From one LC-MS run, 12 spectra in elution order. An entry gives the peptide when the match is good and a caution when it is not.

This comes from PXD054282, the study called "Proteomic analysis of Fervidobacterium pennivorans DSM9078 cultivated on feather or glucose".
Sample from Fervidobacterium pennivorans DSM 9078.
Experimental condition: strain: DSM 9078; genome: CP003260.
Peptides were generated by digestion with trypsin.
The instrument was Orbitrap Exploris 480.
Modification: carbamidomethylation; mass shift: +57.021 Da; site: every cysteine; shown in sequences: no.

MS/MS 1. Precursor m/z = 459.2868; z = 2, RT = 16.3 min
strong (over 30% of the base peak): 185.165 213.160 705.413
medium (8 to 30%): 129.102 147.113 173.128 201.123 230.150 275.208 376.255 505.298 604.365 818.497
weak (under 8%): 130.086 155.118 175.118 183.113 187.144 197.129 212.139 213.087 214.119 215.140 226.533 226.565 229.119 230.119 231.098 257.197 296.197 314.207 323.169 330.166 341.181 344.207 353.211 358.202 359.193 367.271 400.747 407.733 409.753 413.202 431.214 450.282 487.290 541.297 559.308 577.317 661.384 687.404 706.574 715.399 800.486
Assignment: VLTVETKK - 0.99
Share of listed intensity explained: 93%
From protein: D-aminopeptidase (Ferpe_2064, H9UF17)
Stretches of unproven order: none
Identified fragments: 147.11 [y1], 275.21 [y2], 376.26 [y3], 505.30 [y4], 604.37 [y5], 705.41 [y6], 353.21 [y6++], 818.50 [y7], 409.75 [y7++], 213.16 [b2], 314.21 [b3], 129.10 [y1-H2O], 130.09 [y1-NH3], 257.20 [y2-H2O], 487.29 [y4-H2O], 687.40 [y6-H2O], 344.21 [y6-H2O++], 800.49 [y7-H2O], 400.75 [y7-H2O++], 296.20 [b3-H2O], 185.17 [a2], 450.28 [p-H2O++], 173.13 [internal TV-CO], 183.11 [internal TV-H2O], 187.14 [internal LT-CO], 197.13 [internal LT-H2O], 201.12 [internal TV], 212.14 [internal TK-H2O], 213.09 [internal ET-H2O], 215.14 [internal LT], 229.12 [internal VE], 230.15 [internal TK], 231.10 [internal ET], 330.17 [internal TVE], 341.18 [internal ETK-H2O], 359.19 [internal ETK], 431.21 [internal TVET]

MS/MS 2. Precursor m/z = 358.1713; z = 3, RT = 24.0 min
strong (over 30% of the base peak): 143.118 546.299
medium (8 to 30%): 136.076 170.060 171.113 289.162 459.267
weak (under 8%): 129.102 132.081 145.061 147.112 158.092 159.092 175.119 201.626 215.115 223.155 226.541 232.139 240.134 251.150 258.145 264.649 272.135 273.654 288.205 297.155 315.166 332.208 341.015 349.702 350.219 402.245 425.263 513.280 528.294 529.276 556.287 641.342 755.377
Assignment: WMNSEHIR - 0.90
Share of listed intensity explained: 6%
From protein: Glutamate--tRNA ligase (gltX, H9UAR2)
Stretches of unproven order: W1-M2, S4-E5
Identified fragments: 175.12 [y1], 288.21 [y2], 425.26 [y3], 641.34 [y5], 755.38 [y6], 158.09 [y1-NH3], 159.09 [imm W]

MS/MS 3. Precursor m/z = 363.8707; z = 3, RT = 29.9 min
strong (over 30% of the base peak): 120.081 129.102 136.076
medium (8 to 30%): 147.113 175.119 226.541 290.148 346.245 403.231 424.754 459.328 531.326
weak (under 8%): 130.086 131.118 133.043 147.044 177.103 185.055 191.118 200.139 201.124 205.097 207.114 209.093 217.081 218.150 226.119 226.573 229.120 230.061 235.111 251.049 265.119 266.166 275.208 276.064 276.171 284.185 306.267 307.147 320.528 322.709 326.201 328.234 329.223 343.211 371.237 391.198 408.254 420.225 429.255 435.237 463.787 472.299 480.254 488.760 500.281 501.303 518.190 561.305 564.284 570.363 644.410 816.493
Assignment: ICDEILKAK - 0.90
Share of listed intensity explained: 34%
From protein: Tm0771-like C-terminal domain-containing protein (Ferpe_0211, H9UA19)
Stretches of unproven order: C2-E4
Identified fragments: 147.11 [y1], 218.15 [y2], 346.25 [y3], 459.33 [y4], 488.76 [y8++], 518.19 [b4], 129.10 [y1-H2O], 130.09 [y1-NH3], 200.14 [y2-H2O], 201.12 [y2-NH3], 328.23 [y3-H2O], 329.22 [y3-NH3], 133.04 [imm C(cam)]

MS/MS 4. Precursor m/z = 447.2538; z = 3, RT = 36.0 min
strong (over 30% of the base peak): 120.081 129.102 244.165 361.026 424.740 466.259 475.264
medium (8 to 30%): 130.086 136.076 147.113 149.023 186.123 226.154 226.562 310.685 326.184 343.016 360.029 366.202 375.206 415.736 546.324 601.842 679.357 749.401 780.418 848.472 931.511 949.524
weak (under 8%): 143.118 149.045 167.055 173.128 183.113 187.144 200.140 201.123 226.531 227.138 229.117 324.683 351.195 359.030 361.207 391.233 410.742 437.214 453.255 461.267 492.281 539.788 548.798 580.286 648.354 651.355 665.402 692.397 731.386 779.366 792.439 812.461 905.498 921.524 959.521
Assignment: HGRPSITVTFPK - 0.99
Share of listed intensity explained: 68%
From protein: Glucose-6-phosphate isomerase (pgi, H9UDI4)
Stretches of unproven order: G2-I6
Identified fragments: 147.11 [y1], 244.17 [y2], 391.23 [y3], 492.28 [y4], 692.40 [y6], 601.84 [y11++], 648.35 [b6], 324.68 [b6++], 749.40 [b7], 375.21 [b7++], 848.47 [b8], 424.74 [b8++], 949.52 [b9], 475.26 [b9++], 548.80 [b10++], 129.10 [y1-H2O], 130.09 [y1-NH3], 226.15 [y2-H2O], 227.14 [y2-NH3], 366.20 [b7-H2O++], 415.74 [b8-H2O++], 931.51 [b9-H2O], 466.26 [b9-H2O++], 539.79 [b10-H2O++], 921.52 [a9], 173.13 [internal SI-CO], 183.11 [internal SI-H2O], 201.12 [internal SI], 120.08 [imm F]

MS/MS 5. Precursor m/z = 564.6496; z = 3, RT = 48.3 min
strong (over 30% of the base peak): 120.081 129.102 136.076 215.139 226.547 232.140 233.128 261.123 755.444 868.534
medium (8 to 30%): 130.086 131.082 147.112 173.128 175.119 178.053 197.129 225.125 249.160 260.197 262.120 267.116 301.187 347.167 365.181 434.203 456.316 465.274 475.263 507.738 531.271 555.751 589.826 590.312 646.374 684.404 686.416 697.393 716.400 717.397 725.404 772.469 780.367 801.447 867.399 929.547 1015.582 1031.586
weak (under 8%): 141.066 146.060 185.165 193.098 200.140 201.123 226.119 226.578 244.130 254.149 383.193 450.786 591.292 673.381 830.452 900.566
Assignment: ELGTLYDKVQRIEK - 0.99
Share of listed intensity explained: 26%
From protein: Glycine--tRNA ligase beta subunit (glyS, H9UCQ5)
Stretches of unproven order: E1-L2, G3-T4, V9-E13
Identified fragments: 147.11 [y1], 772.47 [y6], 900.57 [y7], 450.79 [y7++], 1015.58 [y8], 589.83 [y9++], 646.37 [y10++], 725.40 [y12++], 129.10 [y1-H2O], 130.09 [y1-NH3], 755.44 [y6-NH3], 716.40 [y12-H2O++], 225.13 [b2-H2O], 383.19 [b4-H2O], 215.14 [a2], 136.08 [imm Y]

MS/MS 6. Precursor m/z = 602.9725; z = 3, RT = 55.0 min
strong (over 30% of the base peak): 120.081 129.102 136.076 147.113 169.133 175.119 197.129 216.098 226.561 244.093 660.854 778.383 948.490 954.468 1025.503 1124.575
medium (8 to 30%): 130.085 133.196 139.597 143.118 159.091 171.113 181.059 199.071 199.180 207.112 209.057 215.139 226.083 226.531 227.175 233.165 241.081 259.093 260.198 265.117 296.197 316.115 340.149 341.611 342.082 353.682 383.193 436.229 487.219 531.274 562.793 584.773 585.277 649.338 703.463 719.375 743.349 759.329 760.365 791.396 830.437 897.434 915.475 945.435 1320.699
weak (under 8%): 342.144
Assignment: NESGVPVVAYENWSKK - 0.90
Share of listed intensity explained: 40%
From protein: Alpha-galactosidase (Ferpe_0846, H9UBR9)
Stretches of unproven order: N1-E2, S3-V5, P6-V7, E11-K15
Identified fragments: 147.11 [y1], 791.40 [y6], 954.47 [y7], 1025.50 [y8], 1124.58 [y9], 562.79 [y9++], 1320.70 [y11], 660.85 [y11++], 244.09 [b2], 487.22 [b5], 129.10 [y1-H2O], 130.09 [y1-NH3], 226.08 [b2-H2O], 216.10 [a2], 296.20 [internal VPV], 136.08 [imm Y], 159.09 [imm W]

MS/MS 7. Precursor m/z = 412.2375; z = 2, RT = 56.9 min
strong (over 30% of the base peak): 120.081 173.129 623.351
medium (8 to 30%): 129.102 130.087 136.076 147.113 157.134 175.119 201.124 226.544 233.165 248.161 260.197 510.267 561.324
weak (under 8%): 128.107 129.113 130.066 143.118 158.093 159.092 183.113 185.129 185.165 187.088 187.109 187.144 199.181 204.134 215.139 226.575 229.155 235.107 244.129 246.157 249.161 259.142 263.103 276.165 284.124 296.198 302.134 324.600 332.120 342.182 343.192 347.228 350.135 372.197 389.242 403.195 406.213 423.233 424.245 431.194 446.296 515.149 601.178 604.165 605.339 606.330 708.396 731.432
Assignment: SILSFTR - 0.95
Share of listed intensity explained: 56%
From protein: Uncharacterized protein (Ferpe_1990, H9UEU5)
Stretches of unproven order: S1-I2
Identified fragments: 175.12 [y1], 276.17 [y2], 423.23 [y3], 510.27 [y4], 623.35 [y5], 201.12 [b2], 158.09 [y1-NH3], 259.14 [y2-NH3], 406.21 [y3-NH3], 605.34 [y5-H2O], 606.33 [y5-NH3], 183.11 [b2-H2O], 296.20 [b3-H2O], 173.13 [a2], 235.11 [internal SF], 120.08 [imm F], 129.11 [imm R]

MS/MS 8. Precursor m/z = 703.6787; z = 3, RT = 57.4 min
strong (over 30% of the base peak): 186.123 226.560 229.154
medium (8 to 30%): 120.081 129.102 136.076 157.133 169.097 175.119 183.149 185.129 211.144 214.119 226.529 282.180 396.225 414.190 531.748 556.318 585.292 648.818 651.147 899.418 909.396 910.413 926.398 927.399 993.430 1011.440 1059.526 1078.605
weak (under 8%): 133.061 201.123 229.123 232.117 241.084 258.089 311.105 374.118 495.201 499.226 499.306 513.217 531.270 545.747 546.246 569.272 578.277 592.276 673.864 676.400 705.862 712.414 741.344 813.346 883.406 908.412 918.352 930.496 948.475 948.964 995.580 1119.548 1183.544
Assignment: NVEEDIIINGHTHLM(ox)MAR - 0.35; NVEEDIIINGHTHLMM(ox)AR - 0.25
The peaks do not settle the modification site.
Identified fragments, taking the likeliest candidate: 175.12 [y1], 1183.54 [y10], 592.28 [y10++], 648.82 [y11++], 214.12 [b2], 1119.55 [y10-CH4SO], 186.12 [a2]

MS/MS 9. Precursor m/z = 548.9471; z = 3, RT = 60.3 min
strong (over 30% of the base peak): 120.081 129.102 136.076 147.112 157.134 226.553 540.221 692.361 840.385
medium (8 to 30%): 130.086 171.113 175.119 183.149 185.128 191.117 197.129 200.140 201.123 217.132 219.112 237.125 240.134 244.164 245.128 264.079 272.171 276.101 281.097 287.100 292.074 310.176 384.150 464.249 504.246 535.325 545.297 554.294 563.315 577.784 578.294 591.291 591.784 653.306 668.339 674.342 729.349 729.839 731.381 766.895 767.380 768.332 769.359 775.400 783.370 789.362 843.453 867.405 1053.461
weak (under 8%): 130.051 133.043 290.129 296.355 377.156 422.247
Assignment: KYTAVELGDNPFYK - 0.99
Share of listed intensity explained: 42%
From protein: Carbohydrate ABC transporter substrate-binding protein, CUT1 family (Ferpe_1718, H9UE31)
Stretches of unproven order: K1-A4, P11-F12
Identified fragments: 147.11 [y1], 310.18 [y2], 554.29 [y4], 668.34 [y5], 783.37 [y6], 840.39 [y7], 591.29 [y10++], 464.25 [b4], 563.32 [b5], 692.36 [b6], 129.10 [y1-H2O], 130.09 [y1-NH3], 674.34 [b6-H2O], 535.33 [a5], 384.15 [internal GDNP], 120.08 [imm F], 136.08 [imm Y]

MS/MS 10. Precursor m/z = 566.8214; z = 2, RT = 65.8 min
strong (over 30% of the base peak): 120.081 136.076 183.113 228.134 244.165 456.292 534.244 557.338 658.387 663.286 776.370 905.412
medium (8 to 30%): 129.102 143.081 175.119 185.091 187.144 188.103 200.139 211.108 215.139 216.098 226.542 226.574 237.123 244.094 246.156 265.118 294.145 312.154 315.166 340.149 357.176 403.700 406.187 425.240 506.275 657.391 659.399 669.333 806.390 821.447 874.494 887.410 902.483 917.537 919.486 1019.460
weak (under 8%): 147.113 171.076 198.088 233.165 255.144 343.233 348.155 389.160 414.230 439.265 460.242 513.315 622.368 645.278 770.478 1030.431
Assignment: NTFISNIVPK - 0.90
Share of listed intensity explained: 14%
From protein: Arabinose efflux permease family protein (Ferpe_0849, H9UBS2)
Stretches of unproven order: N1-T2, S5-I7
Identified fragments: 147.11 [y1], 244.17 [y2], 343.23 [y3], 657.39 [y6], 770.48 [y7], 917.54 [y8], 216.10 [b2], 129.10 [y1-H2O], 198.09 [b2-H2O], 188.10 [a2], 120.08 [imm F]

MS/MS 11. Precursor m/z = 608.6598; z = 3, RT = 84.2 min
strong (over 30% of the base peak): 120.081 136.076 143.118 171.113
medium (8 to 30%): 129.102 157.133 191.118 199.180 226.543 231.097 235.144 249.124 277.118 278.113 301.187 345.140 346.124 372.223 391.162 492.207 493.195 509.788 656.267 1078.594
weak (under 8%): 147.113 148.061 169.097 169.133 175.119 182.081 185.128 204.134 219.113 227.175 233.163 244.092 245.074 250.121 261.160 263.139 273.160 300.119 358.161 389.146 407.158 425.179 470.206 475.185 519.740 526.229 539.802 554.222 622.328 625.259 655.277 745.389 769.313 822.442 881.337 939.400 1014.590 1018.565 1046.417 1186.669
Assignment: IAEM(ox)IKTYLEMIAPGK - 0.85
Share of listed intensity explained: 17%
From protein: ABC-type dipeptide transport system, periplasmic component (Ferpe_2007, H9UEW1)
Stretches of unproven order: I1-A2, E3-L9, E10-I12
Identified fragments: 147.11 [y1], 204.13 [y2], 301.19 [y3], 372.22 [y4], 745.39 [y7], 185.13 [b2], 129.10 [y1-H2O], 157.13 [a2], 136.08 [imm Y]

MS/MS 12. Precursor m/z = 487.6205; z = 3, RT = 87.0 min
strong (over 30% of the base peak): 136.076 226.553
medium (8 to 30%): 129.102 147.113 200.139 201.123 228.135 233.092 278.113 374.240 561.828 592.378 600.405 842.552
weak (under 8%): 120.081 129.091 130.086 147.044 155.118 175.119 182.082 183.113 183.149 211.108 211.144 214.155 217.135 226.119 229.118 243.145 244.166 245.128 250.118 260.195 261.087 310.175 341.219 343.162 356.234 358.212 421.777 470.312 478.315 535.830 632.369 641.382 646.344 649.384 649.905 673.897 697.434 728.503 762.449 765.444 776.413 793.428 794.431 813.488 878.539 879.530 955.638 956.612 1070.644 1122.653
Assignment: YNLDINKLLGGLK - 0.99
Share of listed intensity explained: 66%
From protein: Uncharacterized protein (Ferpe_1141, H9UCJ9)
Stretches of unproven order: none
Identified fragments: 147.11 [y1], 260.20 [y2], 374.24 [y4], 244.17 [y5++], 600.41 [y6], 728.50 [y7], 842.55 [y8], 421.78 [y8++], 955.64 [y9], 478.32 [y9++], 1070.64 [y10], 535.83 [y10++], 592.38 [y11++], 649.38 [y12++], 278.11 [b2], 129.10 [y1-H2O], 130.09 [y1-NH3], 261.09 [b2-NH3], 250.12 [a2], 200.14 [internal NL-CO], 201.12 [internal LD-CO], 228.14 [internal NL], 229.12 [internal LD], 243.15 [internal NK], 341.22 [internal LLGG], 343.16 [internal NLD], 136.08 [imm Y]